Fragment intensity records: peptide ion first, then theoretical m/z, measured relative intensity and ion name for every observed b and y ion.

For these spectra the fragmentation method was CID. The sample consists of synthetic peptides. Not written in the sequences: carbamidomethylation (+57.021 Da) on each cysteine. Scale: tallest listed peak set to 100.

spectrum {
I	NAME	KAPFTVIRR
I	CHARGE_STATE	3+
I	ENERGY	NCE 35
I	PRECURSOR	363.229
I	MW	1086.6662
444.774 ... 100 [y7++]
480.293 ... 33 [y8++]
297.192 ... 7 [b3]
175.119 ... 2 [y1]
444.261 ... 2 [b4]
444.304 ... 2 [y3]
396.248 ... 1 [y6++]
457.285 ... 1 [b8++]
200.139 ... 1 [b2]
331.220 ... 1 [y2]
222.634 ... 1 [b4++]
222.656 ... 1 [y3++]
644.377 ... 1 [b6]
644.420 ... 1 [y5]
545.308 ... 1 [b5]
322.692 ... 1 [b6++]
322.714 ... 1 [y5++]
272.190 ... 1 [y4++]
543.373 ... 1 [y4]
379.234 ... 1 [b7++]
166.114 ... 1 [y2++]
273.158 ... 1 [b5++]
791.489 ... 1 [y6]
757.461 ... 1 [b7]
}

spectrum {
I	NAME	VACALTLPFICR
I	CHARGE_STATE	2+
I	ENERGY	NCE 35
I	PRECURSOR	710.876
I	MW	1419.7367
692.355 ... 100 [y5]
906.487 ... 28 [y7]
805.439 ... 21 [y6]
729.396 ... 19 [b7]
625.823 ... 12 [y10++]
515.265 ... 12 [b5]
616.312 ... 10 [b6]
1019.571 ... 8 [y8]
335.150 ... 6 [y2]
1090.608 ... 4 [y9]
595.302 ... 4 [y4]
331.143 ... 3 [b3]
1086.602 ... 3 [b10]
402.181 ... 3 [b4]
448.234 ... 3 [y3]
661.341 ... 1 [y11++]
973.518 ... 1 [b9]
1246.632 ... 1 [b11]
826.449 ... 1 [b8]
403.223 ... 1 [y6++]
510.289 ... 1 [y8++]
1250.638 ... 1 [y10]
}

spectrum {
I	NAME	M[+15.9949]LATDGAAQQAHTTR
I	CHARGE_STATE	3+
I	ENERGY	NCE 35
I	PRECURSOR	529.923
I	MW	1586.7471
664.321 ... 100 [y13++]
628.803 ... 61 [y12++]
520.765 ... 28 [y10++]
578.279 ... 17 [y11++]
261.127 ... 14 [b2]
332.164 ... 12 [b3]
720.863 ... 8 [y14++]
456.736 ... 6 [y8++]
514.273 ... 5 [y4]
492.254 ... 3 [y9++]
175.119 ... 3 [y1]
377.214 ... 3 [y3]
713.369 ... 2 [y6]
585.310 ... 2 [y5]
433.212 ... 2 [b4]
656.801 ... 2 [b13++]
421.217 ... 2 [y7++]
548.238 ... 2 [b5]
676.297 ... 1 [b7]
606.277 ... 1 [b12++]
276.167 ... 1 [y2]
357.188 ... 1 [y6++]
912.465 ... 1 [y8]
605.260 ... 1 [b6]
707.325 ... 1 [b14++]
841.427 ... 1 [y7]
747.334 ... 1 [b8]
875.393 ... 1 [b9]
983.502 ... 1 [y9]
189.111 ... 1 [y3++]
293.159 ... 1 [y5++]
1155.550 ... 1 [y11]
1074.488 ... 1 [b11]
1003.451 ... 1 [b10]
}

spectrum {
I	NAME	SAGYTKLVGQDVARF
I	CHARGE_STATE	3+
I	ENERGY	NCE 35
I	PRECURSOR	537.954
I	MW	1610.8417
727.394 ... 100 [y13++]
617.351 ... 23 [y11++]
723.889 ... 8 [b14++]
607.320 ... 6 [y5]
393.224 ... 6 [y3]
396.704 ... 5 [y7++]
698.883 ... 4 [y12++]
820.456 ... 4 [b8]
492.293 ... 4 [y4]
560.785 ... 4 [b11++]
792.400 ... 3 [y7]
566.827 ... 3 [y10++]
608.304 ... 3 [b6]
502.780 ... 3 [y9++]
503.272 ... 3 [b10++]
379.161 ... 2 [b4]
610.320 ... 2 [b12++]
721.388 ... 2 [b7]
410.732 ... 2 [b8++]
159.076 ... 2 [b2]
762.912 ... 2 [y14++]
446.238 ... 1 [y8++]
368.193 ... 1 [y6++]
216.098 ... 1 [b3]
735.378 ... 1 [y6]
645.838 ... 1 [b13++]
877.478 ... 1 [b9]
322.187 ... 1 [y2]
480.209 ... 1 [b5]
166.086 ... 1 [y1]
439.243 ... 1 [b9++]
361.198 ... 1 [b7++]
1005.536 ... 1 [b10]
304.164 ... 1 [y5++]
197.116 ... 1 [y3++]
891.468 ... 1 [y8]
1004.552 ... 1 [y9]
1120.563 ... 1 [b11]
246.650 ... 1 [y4++]
}

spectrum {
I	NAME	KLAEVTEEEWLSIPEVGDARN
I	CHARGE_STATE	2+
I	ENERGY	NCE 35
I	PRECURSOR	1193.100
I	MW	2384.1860
857.411 ... 100 [y8]
1528.789 ... 49 [b13]
1057.527 ... 31 [y10]
1328.673 ... 24 [b11]
1170.611 ... 15 [y11]
1127.073 ... 13 [b20++]
970.495 ... 12 [y9]
1415.705 ... 11 [b12]
1356.691 ... 10 [y12]
1029.510 ... 9 [b9]
1215.589 ... 9 [b10]
360.199 ... 6 [y3]
631.316 ... 5 [y6]
1485.733 ... 5 [y13]
1844.866 ... 5 [y16]
1853.953 ... 5 [b16]
1614.776 ... 4 [y14]
900.467 ... 4 [b8]
532.247 ... 4 [y5]
743.370 ... 3 [y13++]
771.425 ... 3 [b7]
541.334 ... 2 [b5]
1943.935 ... 2 [y17]
1743.818 ... 2 [y15]
760.358 ... 2 [y7]
1754.885 ... 2 [b15]
642.382 ... 1 [b6]
955.991 ... 1 [b17++]
972.471 ... 1 [y17++]
1013.504 ... 1 [b18++]
1072.511 ... 1 [y19++]
927.480 ... 1 [b16++]
1625.842 ... 1 [b14]
475.226 ... 1 [y4]
813.425 ... 1 [b14++]
708.356 ... 1 [b12++]
872.413 ... 1 [y15++]
442.266 ... 1 [b4]
1910.975 ... 1 [b17]
529.267 ... 1 [y10++]
608.298 ... 1 [b10++]
}

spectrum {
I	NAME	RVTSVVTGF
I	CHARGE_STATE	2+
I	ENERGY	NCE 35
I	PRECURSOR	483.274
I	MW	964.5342
642.393 ... 100 [b6]
324.155 ... 68 [y3]
743.441 ... 58 [b7]
800.462 ... 47 [b8]
223.108 ... 34 [y2]
166.086 ... 25 [y1]
543.325 ... 25 [b5]
423.224 ... 20 [y4]
400.735 ... 11 [b8++]
372.224 ... 6 [b7++]
357.224 ... 2 [b3]
444.257 ... 2 [b4]
609.324 ... 1 [y6]
321.700 ... 1 [b6++]
522.292 ... 1 [y5]
256.177 ... 1 [b2]
710.372 ... 1 [y7]
222.632 ... 1 [b4++]
272.166 ... 1 [b5++]
809.440 ... 1 [y8]
}

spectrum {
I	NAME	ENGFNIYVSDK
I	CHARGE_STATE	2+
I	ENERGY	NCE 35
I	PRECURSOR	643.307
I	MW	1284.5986
611.304 ... 100 [y5]
838.373 ... 37 [b7]
838.430 ... 37 [y7]
349.172 ... 35 [y3]
448.183 ... 26 [b4]
448.240 ... 26 [y4]
724.388 ... 26 [y6]
1042.520 ... 16 [y9]
985.499 ... 5 [y8]
262.140 ... 5 [y2]
937.441 ... 4 [b8]
1024.473 ... 4 [b9]
521.764 ... 3 [y9++]
578.785 ... 3 [y10++]
675.310 ... 3 [b6]
244.093 ... 3 [b2]
493.253 ... 2 [y8++]
562.226 ... 2 [b5]
1139.500 ... 2 [b10]
301.114 ... 1 [b3]
1156.563 ... 1 [y10]
306.155 ... 1 [y5++]
}

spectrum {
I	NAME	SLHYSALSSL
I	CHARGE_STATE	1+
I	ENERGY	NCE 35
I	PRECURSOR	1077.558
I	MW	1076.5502
772.399 ... 100 [b7]
859.431 ... 64 [b8]
659.315 ... 36 [b6]
877.441 ... 29 [y8]
946.463 ... 28 [b9]
501.246 ... 13 [b4]
588.278 ... 10 [b5]
338.182 ... 6 [b3]
740.383 ... 5 [y7]
577.319 ... 1 [y6]
419.250 ... 1 [y4]
490.287 ... 1 [y5]
990.525 ... 1 [y9]
306.166 ... 1 [y3]
}

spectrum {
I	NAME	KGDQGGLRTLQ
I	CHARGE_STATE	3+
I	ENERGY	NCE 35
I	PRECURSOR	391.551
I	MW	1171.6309
513.788 ... 100 [b10++]
147.076 ... 17 [y1]
372.722 ... 16 [y7++]
522.775 ... 11 [y10++]
517.309 ... 8 [y4]
543.252 ... 8 [b6]
406.722 ... 7 [b8++]
457.246 ... 7 [b9++]
486.231 ... 6 [b5]
272.130 ... 5 [b6++]
328.672 ... 4 [b7++]
429.209 ... 4 [b4]
243.619 ... 3 [b5++]
215.108 ... 3 [b4++]
361.208 ... 3 [y3]
630.393 ... 3 [y5]
344.211 ... 2 [y6++]
315.700 ... 2 [y5++]
260.160 ... 2 [y2]
301.151 ... 1 [b3]
494.265 ... 1 [y9++]
744.436 ... 1 [y7]
436.751 ... 1 [y8++]
687.415 ... 1 [y6]
259.158 ... 1 [y4++]
656.336 ... 1 [b7]
186.124 ... 1 [b2]
151.079 ... 1 [b3++]
872.495 ... 1 [y8]
913.485 ... 1 [b9]
}